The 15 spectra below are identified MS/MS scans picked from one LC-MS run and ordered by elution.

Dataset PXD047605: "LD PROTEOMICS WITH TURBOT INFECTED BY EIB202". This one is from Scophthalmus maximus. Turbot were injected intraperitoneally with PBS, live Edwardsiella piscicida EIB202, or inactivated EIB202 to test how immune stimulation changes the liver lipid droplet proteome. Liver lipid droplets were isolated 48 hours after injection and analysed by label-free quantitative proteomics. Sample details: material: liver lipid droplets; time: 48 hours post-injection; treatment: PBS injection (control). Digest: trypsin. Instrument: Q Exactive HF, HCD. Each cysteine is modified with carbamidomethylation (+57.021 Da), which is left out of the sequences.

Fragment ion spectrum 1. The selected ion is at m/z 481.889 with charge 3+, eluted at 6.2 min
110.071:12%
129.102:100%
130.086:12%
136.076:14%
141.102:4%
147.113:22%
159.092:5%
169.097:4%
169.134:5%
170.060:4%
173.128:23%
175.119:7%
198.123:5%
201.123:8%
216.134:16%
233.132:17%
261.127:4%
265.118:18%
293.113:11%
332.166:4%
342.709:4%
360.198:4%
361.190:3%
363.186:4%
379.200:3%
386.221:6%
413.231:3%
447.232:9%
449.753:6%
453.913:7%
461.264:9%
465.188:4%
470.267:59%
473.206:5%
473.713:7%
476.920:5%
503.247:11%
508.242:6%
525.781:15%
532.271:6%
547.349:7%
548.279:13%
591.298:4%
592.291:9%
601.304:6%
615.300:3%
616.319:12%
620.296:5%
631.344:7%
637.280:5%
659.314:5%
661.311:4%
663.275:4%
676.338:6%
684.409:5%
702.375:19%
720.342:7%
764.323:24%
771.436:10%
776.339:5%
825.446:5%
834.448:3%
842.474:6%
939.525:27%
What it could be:
- SKYEEMQTSANR | high, 90%
PTMs: none
Peak labels: imm(Y) at 136.076 | y1 at 175.119 | b2-H2O at 198.123 | b2 at 216.134 | y3 at 360.198 | b3-H2O at 361.190 | b3 at 379.200 | y4 at 447.232 | b4 at 508.242 | y5 at 548.279 | b5 at 637.280 | y6-NH3 at 659.314 | y6 at 676.338

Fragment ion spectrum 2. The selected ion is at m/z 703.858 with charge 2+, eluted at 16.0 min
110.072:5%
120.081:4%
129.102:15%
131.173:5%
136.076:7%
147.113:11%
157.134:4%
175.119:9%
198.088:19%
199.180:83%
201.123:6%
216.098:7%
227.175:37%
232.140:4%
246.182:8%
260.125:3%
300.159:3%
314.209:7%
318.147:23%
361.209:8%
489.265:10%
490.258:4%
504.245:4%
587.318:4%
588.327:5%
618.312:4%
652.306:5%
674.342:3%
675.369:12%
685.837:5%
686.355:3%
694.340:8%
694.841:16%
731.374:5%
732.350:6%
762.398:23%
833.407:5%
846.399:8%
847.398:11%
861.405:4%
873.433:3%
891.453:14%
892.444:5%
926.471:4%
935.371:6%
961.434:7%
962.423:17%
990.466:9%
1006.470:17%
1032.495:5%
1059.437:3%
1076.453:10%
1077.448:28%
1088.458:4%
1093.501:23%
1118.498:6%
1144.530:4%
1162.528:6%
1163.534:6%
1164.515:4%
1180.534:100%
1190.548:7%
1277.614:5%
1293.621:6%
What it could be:
- LLSSDESSVQDVK | very high, 99%
PTMs: none
Peak labels: y1-H2O at 129.102 | y1 at 147.113 | a2 at 199.180 | internal-LS at 201.123 | b2 at 227.175 | y2 at 246.182 | b3 at 314.209 | y3 at 361.209 | y4 at 489.265 | y6 at 675.369 | b7 at 732.350 | y7 at 762.398 | y8-H2O at 873.433 | y8 at 891.453 | y9 at 1006.470 | y10 at 1093.501 | y11-H2O at 1162.528 | y11-H2O isotope at 1163.534 | y11 at 1180.534 | y12 at 1293.621

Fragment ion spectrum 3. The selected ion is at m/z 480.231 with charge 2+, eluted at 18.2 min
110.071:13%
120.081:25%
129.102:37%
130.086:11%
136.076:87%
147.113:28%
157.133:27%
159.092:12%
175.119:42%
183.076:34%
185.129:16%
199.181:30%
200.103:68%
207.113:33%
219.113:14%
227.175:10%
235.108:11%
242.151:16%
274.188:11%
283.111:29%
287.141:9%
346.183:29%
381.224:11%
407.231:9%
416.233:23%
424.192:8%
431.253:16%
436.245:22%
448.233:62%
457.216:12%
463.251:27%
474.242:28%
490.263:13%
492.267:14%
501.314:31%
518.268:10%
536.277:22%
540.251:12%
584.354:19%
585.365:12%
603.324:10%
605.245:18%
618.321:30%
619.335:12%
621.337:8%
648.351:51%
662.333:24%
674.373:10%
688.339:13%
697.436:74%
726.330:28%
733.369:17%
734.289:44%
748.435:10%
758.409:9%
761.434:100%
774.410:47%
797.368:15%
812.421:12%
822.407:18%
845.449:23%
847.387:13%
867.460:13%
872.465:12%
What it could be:
- M[+15.9949]YLEM[+15.9949]LK | high, 90%
PTMs: oxidation on M1 and oxidation on M5
Peak labels: y1-H2O at 129.102 | y1-NH3 at 130.086 | imm(Y) at 136.076 | y1 at 147.113 | a2 at 283.111 | y3 at 407.231 | b3 at 424.192 | precursor-CH4SO^2+ at 448.233 | y4-H2O at 518.268 | y4 at 536.277 | y5-CH4SO at 585.365 | y6 at 812.421

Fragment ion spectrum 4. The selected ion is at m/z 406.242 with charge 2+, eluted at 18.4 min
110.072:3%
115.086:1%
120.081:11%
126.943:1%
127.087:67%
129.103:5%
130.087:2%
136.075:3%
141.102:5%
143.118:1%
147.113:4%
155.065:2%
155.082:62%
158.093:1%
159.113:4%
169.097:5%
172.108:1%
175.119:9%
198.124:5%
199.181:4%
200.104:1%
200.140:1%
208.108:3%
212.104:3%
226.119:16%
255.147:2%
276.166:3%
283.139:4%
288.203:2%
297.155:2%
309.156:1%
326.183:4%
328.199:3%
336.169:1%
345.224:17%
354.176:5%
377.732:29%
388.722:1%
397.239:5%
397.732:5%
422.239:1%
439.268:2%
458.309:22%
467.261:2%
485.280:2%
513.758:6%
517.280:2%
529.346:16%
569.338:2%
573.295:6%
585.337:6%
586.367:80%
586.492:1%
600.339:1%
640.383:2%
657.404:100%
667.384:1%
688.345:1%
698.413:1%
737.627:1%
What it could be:
- GPAGALGLR | very high, 99%
PTMs: none
Peak labels: a2 at 127.087 | internal-PA-CO at 141.102 | b2 at 155.082 | y1-NH3 at 158.093 | internal-PA at 169.097 | y1 at 175.119 | a3 at 198.124 | internal-AGA at 200.104 | b3-H2O at 208.108 | b3 at 226.119 | a4 at 255.147 | b4 at 283.139 | y2 at 288.203 | internal-PAGA at 297.155 | a5 at 326.183 | y3-NH3 at 328.199 | b5-H2O at 336.169 | y3 at 345.224 | b5 at 354.176 | y8^2+ at 377.732 | precursor-H2O^2+ at 397.239 | precursor-NH3^2+ at 397.732 | a6 at 439.268 | y4 at 458.309 | b6 at 467.261 | y5 at 529.346 | y6-NH3 at 569.338 | y6 at 586.367 | y7-NH3 at 640.383 | y7 at 657.404

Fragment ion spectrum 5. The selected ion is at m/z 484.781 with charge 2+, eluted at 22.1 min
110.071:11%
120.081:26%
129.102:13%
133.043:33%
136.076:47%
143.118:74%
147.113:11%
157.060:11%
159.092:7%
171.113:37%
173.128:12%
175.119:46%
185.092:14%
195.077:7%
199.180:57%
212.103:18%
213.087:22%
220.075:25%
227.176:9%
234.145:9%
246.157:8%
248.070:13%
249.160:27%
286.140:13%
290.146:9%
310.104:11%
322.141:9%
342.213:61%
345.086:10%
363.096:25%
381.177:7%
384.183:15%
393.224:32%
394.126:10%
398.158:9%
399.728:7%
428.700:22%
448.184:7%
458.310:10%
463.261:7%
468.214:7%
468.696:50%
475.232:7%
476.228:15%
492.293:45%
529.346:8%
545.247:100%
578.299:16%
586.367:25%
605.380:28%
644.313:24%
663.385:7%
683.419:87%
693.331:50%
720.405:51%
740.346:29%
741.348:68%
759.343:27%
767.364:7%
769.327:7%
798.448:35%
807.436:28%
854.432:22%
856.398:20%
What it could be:
- AVDPGAAVLR | very high, 99%
PTMs: none
Peak labels: a2 at 143.118 | b2 at 171.113 | y1 at 175.119 | b3 at 286.140 | y7^2+ at 342.213 | y8^2+ at 399.728 | y4 at 458.310 | y5 at 529.346 | y6 at 586.367 | y7 at 683.419 | y8 at 798.448
Probably co-isolated: CSDIVFAR/2 at m/z 484.24, with y2 at 246.157 | b2 at 248.070 | b3 at 363.096 | y3 at 393.224 | y4 at 492.293 | y5 at 605.380 | y6 at 720.405 | y7 at 807.436

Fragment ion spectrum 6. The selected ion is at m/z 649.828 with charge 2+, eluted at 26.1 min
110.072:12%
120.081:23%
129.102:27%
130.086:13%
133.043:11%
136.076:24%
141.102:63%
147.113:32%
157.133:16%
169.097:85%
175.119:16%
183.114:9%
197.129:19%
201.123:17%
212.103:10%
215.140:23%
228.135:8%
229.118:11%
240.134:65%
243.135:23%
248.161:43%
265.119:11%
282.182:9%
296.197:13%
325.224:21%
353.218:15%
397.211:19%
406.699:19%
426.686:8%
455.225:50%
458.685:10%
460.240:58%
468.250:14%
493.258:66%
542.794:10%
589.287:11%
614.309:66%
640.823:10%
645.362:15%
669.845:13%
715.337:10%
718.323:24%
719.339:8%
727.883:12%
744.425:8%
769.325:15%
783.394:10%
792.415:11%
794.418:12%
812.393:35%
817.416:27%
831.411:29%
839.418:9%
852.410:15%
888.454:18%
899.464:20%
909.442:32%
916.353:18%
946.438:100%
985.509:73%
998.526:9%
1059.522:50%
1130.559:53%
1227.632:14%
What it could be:
- APAIDIEEPDTK | very high, 99%
PTMs: none
Peak labels: y1-H2O at 129.102 | y1-NH3 at 130.086 | a2 at 141.102 | y1 at 147.113 | b2 at 169.097 | internal-ID-CO at 201.123 | internal-IE-CO at 215.140 | internal-ID at 229.118 | b3 at 240.134 | internal-IE at 243.135 | y2 at 248.161 | internal-PAI at 282.182 | a4 at 325.224 | b4 at 353.218 | internal-PAID at 397.211 | y4 at 460.240 | b5 at 468.250 | y5 at 589.287 | y11^2+ at 614.309 | precursor-H2O^2+ at 640.823 | y6 at 718.323 | y7 at 831.411 | b8 at 839.418 | y8 at 946.438 | y9 at 1059.522 | y10 at 1130.559
Probably co-isolated: TWHESQM[+15.9949]VEVQTQVSHNTEALK/4 at m/z 650.31, with b6 at 769.325 | y8 at 899.464 | y9 at 998.526 | y11 at 1227.632

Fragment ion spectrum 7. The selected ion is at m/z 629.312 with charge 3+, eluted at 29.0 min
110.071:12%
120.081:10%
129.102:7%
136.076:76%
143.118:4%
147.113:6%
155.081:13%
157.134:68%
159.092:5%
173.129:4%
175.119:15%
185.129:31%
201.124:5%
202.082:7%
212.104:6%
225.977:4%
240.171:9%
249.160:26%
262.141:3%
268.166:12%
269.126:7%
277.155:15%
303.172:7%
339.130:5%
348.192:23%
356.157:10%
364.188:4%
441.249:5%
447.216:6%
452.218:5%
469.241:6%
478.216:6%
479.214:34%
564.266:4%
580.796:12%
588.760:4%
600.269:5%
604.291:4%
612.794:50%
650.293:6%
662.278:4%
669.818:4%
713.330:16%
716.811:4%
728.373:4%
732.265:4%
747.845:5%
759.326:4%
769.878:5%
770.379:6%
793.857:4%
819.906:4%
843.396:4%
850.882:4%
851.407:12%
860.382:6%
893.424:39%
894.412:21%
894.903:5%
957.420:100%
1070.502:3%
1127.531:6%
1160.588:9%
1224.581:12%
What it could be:
- AIYLSNPGIPTGHM[+15.9949]QDR | very high, 99%
PTMs: oxidation on M14
Peak labels: imm(H) at 110.071 | imm(Y) at 136.076 | internal-PG at 155.081 | a2 at 157.134 | internal-LS-CO at 173.129 | y1 at 175.119 | b2 at 185.129 | internal-LS at 201.124 | internal-SN at 202.082 | internal-NP at 212.104 | internal-IY-CO at 249.160 | internal-PGI at 268.166 | internal-NPG at 269.126 | internal-IY at 277.155 | b3 at 348.192 | internal-SNPG at 356.157 | internal-YLS at 364.188 | y8-CH4SO^2+ at 447.216 | y8^2+ at 479.214 | y10^2+ at 564.266 | y11-CH4SO^2+ at 580.796 | y11^2+ at 612.794 | y12^2+ at 669.818 | y13^2+ at 713.330 | y6 at 759.326 | y14^2+ at 769.878 | y14^2+ isotope at 770.379 | y15^2+ at 851.407 | y8-CH4SO at 893.424 | y8 at 957.420 | y9 at 1070.502 | y10 at 1127.531 | y11-CH4SO at 1160.588 | y11 at 1224.581

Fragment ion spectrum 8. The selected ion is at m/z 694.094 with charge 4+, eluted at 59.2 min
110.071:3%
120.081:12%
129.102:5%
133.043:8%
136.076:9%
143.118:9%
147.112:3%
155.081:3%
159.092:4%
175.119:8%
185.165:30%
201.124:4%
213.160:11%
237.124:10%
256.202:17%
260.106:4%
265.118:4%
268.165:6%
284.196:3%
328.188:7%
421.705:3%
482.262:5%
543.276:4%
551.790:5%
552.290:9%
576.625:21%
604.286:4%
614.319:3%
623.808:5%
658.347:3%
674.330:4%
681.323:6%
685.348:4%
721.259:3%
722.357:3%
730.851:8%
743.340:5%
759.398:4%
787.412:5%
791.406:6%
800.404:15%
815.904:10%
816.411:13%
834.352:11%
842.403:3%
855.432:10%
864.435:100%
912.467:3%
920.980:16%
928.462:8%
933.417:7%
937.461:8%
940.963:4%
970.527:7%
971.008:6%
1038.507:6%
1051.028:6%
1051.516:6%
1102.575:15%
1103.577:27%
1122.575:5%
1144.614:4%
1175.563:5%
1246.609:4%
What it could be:
- VIDASGMCVLPGLVDAHTHPVWAGDR | very high, 99%
PTMs: only the fixed ones
Peak labels: imm(H) at 110.071 | imm(C(cam)) at 133.043 | internal-PG at 155.081 | imm(W) at 159.092 | y1 at 175.119 | a2 at 185.165 | b2 at 213.160 | internal-CV at 260.106 | internal-LPG at 268.165 | b3 at 328.188 | internal-PGLVD at 482.262 | b6 at 543.276 | y16^3+ at 576.625 | y5 at 604.286 | y17^3+ at 614.319 | y11^2+ at 623.808 | b7 at 674.330 | y12^2+ at 681.323 | y6-H2O at 685.348 | y13^2+ at 730.851 | y7 at 800.404 | y15^2+ at 815.904 | y15^2+ isotope at 816.411 | b8 at 834.352 | y16-H2O^2+ at 855.432 | y16^2+ at 864.435 | y17-NH3^2+ at 912.467 | y17^2+ at 920.980 | b9 at 933.417 | y8 at 937.461 | y9 at 1038.507 | y10 at 1175.563 | y11 at 1246.609

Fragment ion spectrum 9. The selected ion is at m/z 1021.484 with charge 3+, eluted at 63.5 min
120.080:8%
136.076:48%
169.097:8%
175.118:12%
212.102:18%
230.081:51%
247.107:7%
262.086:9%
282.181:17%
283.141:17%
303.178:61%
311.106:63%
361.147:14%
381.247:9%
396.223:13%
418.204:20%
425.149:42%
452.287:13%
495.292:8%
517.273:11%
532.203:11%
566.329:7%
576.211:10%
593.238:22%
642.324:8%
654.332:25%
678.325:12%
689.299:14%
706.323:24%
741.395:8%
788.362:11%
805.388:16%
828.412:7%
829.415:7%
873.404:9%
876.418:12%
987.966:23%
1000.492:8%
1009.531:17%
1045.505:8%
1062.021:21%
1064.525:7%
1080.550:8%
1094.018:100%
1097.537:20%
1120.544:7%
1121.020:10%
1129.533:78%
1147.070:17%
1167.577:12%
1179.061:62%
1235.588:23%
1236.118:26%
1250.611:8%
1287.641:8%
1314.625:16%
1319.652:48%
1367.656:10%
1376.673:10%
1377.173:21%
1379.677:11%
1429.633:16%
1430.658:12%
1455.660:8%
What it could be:
- YM[+15.9949]NPAIVAPDGFDIIDM[+15.9949]SAGGQLHVDQR | very high, 99%
PTMs: oxidation on M2 and oxidation on M17
Peak labels: imm(F) at 120.080 | imm(Y) at 136.076 | internal-PA at 169.097 | y1 at 175.118 | internal-NP at 212.102 | b2-CH4SO at 247.107 | internal-M[+15.9949]N at 262.086 | internal-PAI at 282.181 | internal-NPA at 283.141 | y2 at 303.178 | b2 at 311.106 | b3-CH4SO at 361.147 | internal-PAIV at 381.247 | internal-NPAI at 396.223 | y3 at 418.204 | b3 at 425.149 | internal-PAIVA at 452.287 | y4 at 517.273 | internal-PDGFD at 532.203 | b5-NH3 at 576.211 | b5 at 593.238 | b6-CH4SO at 642.324 | y5 at 654.332 | a6 at 678.325 | b6-NH3 at 689.299 | b6 at 706.323 | b7-CH4SO at 741.395 | b7-NH3 at 788.362 | b7 at 805.388 | y15^2+ at 828.412 | b8 at 876.418 | y18^2+ at 987.966 | y9 at 1009.531 | y10 at 1080.550 | y20^2+ at 1094.018 | y21-CH4SO^2+ at 1097.537 | y21-NH3^2+ at 1121.020 | y21^2+ at 1129.533 | y22-CH4SO^2+ at 1147.070 | y11 at 1167.577 | y22^2+ at 1179.061 | y23^2+ at 1235.588 | y12 at 1314.625 | y25^2+ at 1319.652 | y26-H2O^2+ at 1367.656 | y26^2+ at 1376.673 | y26^2+ isotope at 1377.173 | y13 at 1429.633

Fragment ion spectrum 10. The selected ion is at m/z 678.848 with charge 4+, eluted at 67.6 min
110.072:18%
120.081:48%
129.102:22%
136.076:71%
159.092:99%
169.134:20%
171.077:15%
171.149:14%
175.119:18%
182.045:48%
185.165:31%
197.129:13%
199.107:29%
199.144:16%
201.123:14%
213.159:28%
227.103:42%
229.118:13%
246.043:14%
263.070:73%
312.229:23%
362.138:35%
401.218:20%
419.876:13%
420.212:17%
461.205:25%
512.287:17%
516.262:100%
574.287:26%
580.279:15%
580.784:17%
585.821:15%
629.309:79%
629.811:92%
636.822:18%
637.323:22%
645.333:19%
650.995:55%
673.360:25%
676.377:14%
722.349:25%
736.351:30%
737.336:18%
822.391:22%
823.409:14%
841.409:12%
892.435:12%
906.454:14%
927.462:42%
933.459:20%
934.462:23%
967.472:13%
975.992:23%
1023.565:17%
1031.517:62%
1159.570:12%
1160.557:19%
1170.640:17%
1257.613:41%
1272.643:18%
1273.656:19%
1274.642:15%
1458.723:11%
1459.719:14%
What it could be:
- LDLSGIYPPIATPFTAEEDVDHRR | high, 90%
PTMs: none
Peak labels: imm(H) at 110.072 | imm(F) at 120.081 | imm(Y) at 136.076 | y1 at 175.119 | a2 at 201.123 | b2 at 229.118 | y17^3+ at 650.995 | y12^2+ at 736.351 | y14^2+ at 822.391 | y16^2+ at 927.462 | y17-NH3^2+ at 967.472 | y17^2+ at 975.992

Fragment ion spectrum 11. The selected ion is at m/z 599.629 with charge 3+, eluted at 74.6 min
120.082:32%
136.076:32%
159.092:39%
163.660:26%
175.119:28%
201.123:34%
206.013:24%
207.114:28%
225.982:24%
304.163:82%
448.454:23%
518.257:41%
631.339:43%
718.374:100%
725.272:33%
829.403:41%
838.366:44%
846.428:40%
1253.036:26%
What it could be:
- AYDM[+15.9949]LDIIQSIVDER | very high, 99%
PTMs: oxidation on M4
Peak labels: imm(Y) at 136.076 | y1 at 175.119 | internal-SI at 201.123 | a2 at 207.114 | y2 at 304.163 | y4 at 518.257 | y5 at 631.339 | y6 at 718.374 | b6 at 725.272 | y7-NH3 at 829.403 | b7 at 838.366 | y7 at 846.428

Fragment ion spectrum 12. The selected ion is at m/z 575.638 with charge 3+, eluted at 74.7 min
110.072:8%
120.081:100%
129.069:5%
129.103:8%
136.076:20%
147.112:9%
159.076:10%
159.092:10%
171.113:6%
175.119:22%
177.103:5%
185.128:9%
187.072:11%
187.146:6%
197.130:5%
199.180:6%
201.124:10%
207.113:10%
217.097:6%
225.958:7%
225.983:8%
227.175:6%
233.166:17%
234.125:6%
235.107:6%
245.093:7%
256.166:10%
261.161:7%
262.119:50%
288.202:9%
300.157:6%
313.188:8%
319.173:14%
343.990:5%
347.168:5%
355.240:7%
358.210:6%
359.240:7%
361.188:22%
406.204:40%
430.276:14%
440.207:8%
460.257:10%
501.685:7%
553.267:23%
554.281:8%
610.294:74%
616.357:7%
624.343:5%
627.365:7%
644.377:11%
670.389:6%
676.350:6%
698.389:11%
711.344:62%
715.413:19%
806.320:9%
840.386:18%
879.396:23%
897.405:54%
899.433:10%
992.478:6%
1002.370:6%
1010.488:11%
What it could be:
- FNVVLAALGETGFSSGR | very high, 99%
PTMs: none
Peak labels: imm(F) at 120.081 | internal-TG at 159.076 | internal-LG at 171.113 | y1 at 175.119 | internal-LA at 185.128 | internal-GE at 187.072 | internal-FS-CO at 207.113 | internal-FS-H2O at 217.097 | a2 at 234.125 | internal-FS at 235.107 | b2-NH3 at 245.093 | internal-LAA at 256.166 | b2 at 262.119 | internal-LGE at 300.157 | internal-NVV at 313.188 | y3 at 319.173 | y7-H2O^2+ at 347.168 | b3 at 361.188 | y4 at 406.204 | b4 at 460.257 | y5 at 553.267 | y6 at 610.294 | b6 at 644.377 | b7-NH3 at 698.389 | y7 at 711.344 | b7 at 715.413 | y8 at 840.386 | y9-H2O at 879.396 | y9 at 897.405 | y10-H2O at 992.478 | y10 at 1010.488

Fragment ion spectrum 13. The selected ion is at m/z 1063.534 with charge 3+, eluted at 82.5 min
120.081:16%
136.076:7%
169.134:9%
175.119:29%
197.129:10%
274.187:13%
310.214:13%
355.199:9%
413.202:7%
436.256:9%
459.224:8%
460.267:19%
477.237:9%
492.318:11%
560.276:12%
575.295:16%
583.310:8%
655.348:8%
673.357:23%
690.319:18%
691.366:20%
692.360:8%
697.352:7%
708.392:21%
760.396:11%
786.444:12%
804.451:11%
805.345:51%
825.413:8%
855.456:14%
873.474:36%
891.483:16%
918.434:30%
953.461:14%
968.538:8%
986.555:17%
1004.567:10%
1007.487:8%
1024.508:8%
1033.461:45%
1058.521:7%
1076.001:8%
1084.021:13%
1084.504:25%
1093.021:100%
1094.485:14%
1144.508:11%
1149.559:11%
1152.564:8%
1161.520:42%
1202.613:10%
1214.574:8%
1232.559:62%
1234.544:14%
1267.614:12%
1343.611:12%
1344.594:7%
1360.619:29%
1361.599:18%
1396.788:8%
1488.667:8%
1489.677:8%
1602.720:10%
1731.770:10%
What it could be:
- LTLSEFISLPVGTVENQQAQDIDDDWVR | very high, 99%
PTMs: none
Peak labels: imm(F) at 120.081 | y1 at 175.119 | b2-H2O at 197.129 | y2 at 274.187 | b3-H2O at 310.214 | internal-PVGT at 355.199 | y3 at 460.267 | internal-LSEF at 477.237 | y4 at 575.295 | internal-PVGTVE at 583.310 | b6-H2O at 673.357 | y5 at 690.319 | b6 at 691.366 | b7-H2O at 786.444 | b7 at 804.451 | y6 at 805.345 | b8-H2O at 873.474 | b8 at 891.483 | y7 at 918.434 | b9-H2O at 986.555 | b9 at 1004.567 | y8 at 1033.461 | y19-H2O^2+ at 1084.021 | y19-NH3^2+ at 1084.504 | y19^2+ at 1093.021 | y20^2+ at 1149.559 | y9 at 1161.520 | y10 at 1232.559 | y11 at 1360.619 | y12 at 1488.667 | y12 isotope at 1489.677 | y13 at 1602.720 | y14 at 1731.770

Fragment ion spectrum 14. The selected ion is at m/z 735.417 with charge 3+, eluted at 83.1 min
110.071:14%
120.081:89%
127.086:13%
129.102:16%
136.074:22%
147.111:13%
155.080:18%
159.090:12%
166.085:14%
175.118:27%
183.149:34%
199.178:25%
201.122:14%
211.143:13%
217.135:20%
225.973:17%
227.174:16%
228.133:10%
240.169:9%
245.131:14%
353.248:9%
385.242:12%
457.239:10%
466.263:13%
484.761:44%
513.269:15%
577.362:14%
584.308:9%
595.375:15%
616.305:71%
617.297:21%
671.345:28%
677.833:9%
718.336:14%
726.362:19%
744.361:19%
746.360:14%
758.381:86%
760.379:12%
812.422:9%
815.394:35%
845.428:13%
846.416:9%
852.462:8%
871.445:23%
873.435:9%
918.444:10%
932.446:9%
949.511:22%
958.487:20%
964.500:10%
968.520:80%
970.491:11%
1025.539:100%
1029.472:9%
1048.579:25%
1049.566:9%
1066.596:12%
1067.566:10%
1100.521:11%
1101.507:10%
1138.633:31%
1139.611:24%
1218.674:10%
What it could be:
- LLGTPLPSTSVLGPISSYFVR | very high, 99%
PTMs: none
Peak labels: imm(F) at 120.081 | internal-GP-CO at 127.086 | imm(Y) at 136.074 | internal-GP at 155.080 | y1 at 175.118 | internal-PL-CO at 183.149 | a2 at 199.178 | internal-IS at 201.122 | internal-PL at 211.143 | b2 at 227.174 | b4 at 385.242 | y8^2+ at 484.761 | y9^2+ at 513.269 | b6-H2O at 577.362 | y4 at 584.308 | b6 at 595.375 | y5 at 671.345 | y6 at 758.381 | y7 at 871.445 | b10-H2O at 949.511 | y8 at 968.520 | y9 at 1025.539 | b11-H2O at 1048.579 | b11 at 1066.596 | y10 at 1138.633

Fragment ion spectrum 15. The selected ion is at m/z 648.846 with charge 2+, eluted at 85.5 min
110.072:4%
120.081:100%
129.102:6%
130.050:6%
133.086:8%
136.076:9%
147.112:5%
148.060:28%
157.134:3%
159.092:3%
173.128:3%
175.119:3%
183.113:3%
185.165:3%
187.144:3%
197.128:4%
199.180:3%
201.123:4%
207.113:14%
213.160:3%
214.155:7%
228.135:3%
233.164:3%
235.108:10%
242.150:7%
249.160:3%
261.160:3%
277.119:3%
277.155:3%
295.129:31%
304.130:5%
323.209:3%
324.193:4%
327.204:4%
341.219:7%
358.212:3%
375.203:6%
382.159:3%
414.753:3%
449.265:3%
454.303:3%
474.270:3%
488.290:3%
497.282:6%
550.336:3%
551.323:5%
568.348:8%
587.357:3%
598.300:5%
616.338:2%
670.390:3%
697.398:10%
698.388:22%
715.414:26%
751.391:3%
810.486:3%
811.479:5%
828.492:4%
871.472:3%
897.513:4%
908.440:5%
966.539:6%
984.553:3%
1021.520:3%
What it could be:
- QIVLNFLSSFE | very high, 99%
PTMs: none
Peak labels: imm(F) at 120.081 | y1-H2O at 130.050 | y1 at 148.060 | internal-LS-CO at 173.128 | internal-LS-H2O at 183.113 | internal-IV-CO at 185.165 | internal-LS at 201.123 | internal-SF-CO at 207.113 | internal-IV at 213.160 | a2 at 214.155 | internal-LN at 228.135 | internal-FL-CO at 233.164 | internal-SF at 235.108 | b2 at 242.150 | internal-FL at 261.160 | y2-H2O at 277.119 | y2 at 295.129 | b3-H2O at 323.209 | b3-NH3 at 324.193 | internal-VLN at 327.204 | b3 at 341.219 | internal-LNF at 375.203 | y3 at 382.159 | b4 at 454.303 | internal-VLNF at 474.270 | internal-LNFL at 488.290 | b5-H2O at 550.336 | b5-NH3 at 551.323 | b5 at 568.348 | b6-H2O at 697.398 | b6-NH3 at 698.388 | b6 at 715.414 | b7-H2O at 810.486 | b7-NH3 at 811.479 | b7 at 828.492 | b8-H2O at 897.513 | b9-H2O at 984.553